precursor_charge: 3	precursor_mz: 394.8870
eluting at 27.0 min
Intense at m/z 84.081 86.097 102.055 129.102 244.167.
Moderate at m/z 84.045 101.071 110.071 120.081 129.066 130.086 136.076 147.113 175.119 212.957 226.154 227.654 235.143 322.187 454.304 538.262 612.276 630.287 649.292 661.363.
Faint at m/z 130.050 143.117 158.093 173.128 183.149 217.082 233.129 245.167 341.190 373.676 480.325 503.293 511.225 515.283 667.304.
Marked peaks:
- y1+, 147.113
- y2+, 244.167
- y4+, 454.304
- y4++, 227.654
- b5+, 630.287
- y1-H2O+, 129.102
- y1-NH3+, 130.086
- y2-H2O+, 226.154
- b4-H2O+, 511.225
- b5-H2O+, 612.276
- a1+, 102.055
- E-H2O immonium, 84.045
- K-NH3 immonium, 84.081
- L/I immonium, 86.097
- Q immonium, 101.071
Potential peptides:
  EQRDTVPIPK - very likely
PTMs: none
Molecular formula: C51H87N15O17
Calculated mass: 1181.6404 Da
Error: -1.1 ppm
Source protein: Phosphoenolpyruvate carboxykinase, cytosolic [GTP] (PCK1, Q8HYZ4)
Residues: 98-107
Organism: Bos taurus
Measured neutral mass: 1181.639 Da
Order not shown by the fragments: E1-T5, P7-I8

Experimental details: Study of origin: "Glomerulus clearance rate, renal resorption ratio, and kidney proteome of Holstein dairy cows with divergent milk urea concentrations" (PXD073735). Species: Bos taurus. The proteins had been digested by trypsin. Acquisition was done on Q Exactive HF.